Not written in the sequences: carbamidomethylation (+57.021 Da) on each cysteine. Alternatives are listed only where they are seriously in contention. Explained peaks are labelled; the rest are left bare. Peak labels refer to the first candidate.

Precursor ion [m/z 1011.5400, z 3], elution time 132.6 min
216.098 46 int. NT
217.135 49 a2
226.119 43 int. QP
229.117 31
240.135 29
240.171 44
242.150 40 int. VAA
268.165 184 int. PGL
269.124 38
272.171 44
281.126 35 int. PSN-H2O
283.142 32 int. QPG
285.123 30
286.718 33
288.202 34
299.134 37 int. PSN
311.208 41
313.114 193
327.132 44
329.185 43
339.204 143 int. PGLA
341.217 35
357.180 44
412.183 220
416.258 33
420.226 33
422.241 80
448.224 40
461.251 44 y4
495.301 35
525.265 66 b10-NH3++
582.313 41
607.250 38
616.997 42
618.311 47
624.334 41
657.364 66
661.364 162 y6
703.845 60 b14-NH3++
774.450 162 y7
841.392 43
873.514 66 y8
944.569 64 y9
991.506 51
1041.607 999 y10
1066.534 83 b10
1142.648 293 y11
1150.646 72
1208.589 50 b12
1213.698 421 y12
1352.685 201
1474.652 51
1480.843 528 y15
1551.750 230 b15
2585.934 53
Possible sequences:
#1 FPSNSPVTHVAANTQPGLATPAVITVTANR at M+1: very likely
Modifications: none; Calculated monoisotopic mass: 3030.5887 Da; Share of listed intensity explained: 67%; Bond coverage: 11 of 29; From protein: Lipopolysaccharide-responsive and beige-like anchor protein (LRBA, P50851); Organism: Homo sapiens; Order not shown by the fragments: F1-V10, N13-Q15, P16-L18, T25-V26, T27-R30

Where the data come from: The sample analysed here came from Homo sapiens. Recorded for this sample: material: colon mucosa biopsy (sigmoid); clinical group: healthy control; method: nanoLC C18, Q Exactive Plus, positive DDA, label-free. Cleavage enzyme: trypsin. Fragmentation mode: HCD.